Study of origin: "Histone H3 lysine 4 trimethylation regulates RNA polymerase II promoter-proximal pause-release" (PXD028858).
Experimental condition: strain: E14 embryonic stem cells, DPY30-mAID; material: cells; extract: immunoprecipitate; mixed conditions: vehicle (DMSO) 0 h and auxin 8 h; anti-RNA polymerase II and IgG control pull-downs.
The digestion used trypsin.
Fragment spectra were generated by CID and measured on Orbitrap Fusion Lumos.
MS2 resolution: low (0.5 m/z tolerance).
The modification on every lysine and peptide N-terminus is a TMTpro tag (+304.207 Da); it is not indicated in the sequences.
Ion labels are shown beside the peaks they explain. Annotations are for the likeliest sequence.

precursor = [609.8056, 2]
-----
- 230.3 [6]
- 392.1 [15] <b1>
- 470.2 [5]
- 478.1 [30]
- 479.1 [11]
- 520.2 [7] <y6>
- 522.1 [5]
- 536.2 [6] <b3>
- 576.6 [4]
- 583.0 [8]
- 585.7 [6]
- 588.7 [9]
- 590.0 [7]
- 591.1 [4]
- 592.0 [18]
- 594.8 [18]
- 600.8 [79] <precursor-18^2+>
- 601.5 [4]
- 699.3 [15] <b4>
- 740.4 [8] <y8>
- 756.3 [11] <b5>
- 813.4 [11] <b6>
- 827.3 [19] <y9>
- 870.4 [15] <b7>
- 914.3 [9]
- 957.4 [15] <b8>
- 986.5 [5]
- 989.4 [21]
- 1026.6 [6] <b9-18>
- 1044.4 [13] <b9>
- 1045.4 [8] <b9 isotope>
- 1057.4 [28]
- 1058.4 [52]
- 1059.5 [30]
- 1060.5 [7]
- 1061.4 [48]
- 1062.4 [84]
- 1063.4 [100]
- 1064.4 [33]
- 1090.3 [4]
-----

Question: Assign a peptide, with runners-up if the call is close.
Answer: {"SSGYGGGSSR": "99%"}

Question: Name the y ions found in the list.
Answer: y6, y8 and y9.